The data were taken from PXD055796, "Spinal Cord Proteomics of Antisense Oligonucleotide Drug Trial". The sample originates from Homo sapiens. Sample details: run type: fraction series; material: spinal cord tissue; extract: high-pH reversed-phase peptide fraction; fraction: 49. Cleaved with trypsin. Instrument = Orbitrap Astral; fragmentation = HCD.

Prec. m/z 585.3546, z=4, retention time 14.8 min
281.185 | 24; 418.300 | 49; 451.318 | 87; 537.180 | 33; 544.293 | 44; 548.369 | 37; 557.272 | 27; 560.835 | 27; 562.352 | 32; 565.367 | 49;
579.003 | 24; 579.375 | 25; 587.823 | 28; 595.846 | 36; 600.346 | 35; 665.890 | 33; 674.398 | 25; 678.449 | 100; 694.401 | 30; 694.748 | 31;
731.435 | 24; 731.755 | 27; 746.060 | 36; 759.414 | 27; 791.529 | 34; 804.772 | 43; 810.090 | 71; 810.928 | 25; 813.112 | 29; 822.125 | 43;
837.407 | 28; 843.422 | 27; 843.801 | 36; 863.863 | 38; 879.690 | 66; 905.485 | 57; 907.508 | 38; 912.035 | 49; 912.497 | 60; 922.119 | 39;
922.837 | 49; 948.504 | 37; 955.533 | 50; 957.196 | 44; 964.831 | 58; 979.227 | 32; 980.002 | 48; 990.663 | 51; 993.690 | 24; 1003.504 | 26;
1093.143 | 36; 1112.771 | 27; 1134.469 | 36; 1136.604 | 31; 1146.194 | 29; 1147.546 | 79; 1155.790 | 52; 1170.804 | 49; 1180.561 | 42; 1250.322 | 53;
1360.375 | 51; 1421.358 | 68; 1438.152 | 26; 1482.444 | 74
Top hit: [TMTpro]-IFLLTNNNLLLADQK[TMTpro] - 99%
Chemical formula: C95[13C]14H182N22[15N]4O29
Bond coverage: 7 of 14
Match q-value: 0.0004
Taxon: Homo sapiens
Neutral mass: 2337.389 Da
Residues the ladder does not order: T5-A12
Labelled peaks: 451.318 y1+; 579.375 y2+; 694.401 y3+; 418.300 b1+; 565.367 b2+; 678.449 b3+; 791.529 b4+; 562.352 y2-NH3+